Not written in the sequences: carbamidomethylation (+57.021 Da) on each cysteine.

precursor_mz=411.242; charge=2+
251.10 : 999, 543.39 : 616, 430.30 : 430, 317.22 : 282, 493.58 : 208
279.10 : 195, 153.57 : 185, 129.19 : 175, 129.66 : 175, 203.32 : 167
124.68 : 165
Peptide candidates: {"DYILGLK": "highly likely, 95%"}
Molecular formula: C39H64N8O11
Backbone bonds with an ion: 3 of 6
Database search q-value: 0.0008
Residues whose order the peaks leave open: D1-Y2, G5-K7
Ion assignments:
251.10 : 999 "a2", 543.39 : 616 "y5", 430.30 : 430 "y4", 317.22 : 282 "y3", 493.58 : 208 "?"
279.10 : 195 "b2", 153.57 : 185 "?", 129.19 : 175 "?", 129.66 : 175 "?", 203.32 : 167 "?"
124.68 : 165 "?"

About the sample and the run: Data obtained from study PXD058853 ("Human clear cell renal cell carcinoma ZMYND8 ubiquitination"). In terms of species, the sample is from Homo sapiens. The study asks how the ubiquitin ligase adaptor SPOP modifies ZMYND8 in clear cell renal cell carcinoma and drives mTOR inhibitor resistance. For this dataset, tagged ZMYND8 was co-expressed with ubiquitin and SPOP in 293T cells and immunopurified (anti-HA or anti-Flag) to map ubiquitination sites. The sample: strain: HEK293T; material: cell lysate immunoprecipitate; genotype: overexpression of tagged ZMYND8, ubiquitin and SPOP. Protease: trypsin. The spectra were recorded on LTQ Orbitrap Elite. Fragment peaks have been charge-reduced to 1+ wherever their charge could be determined.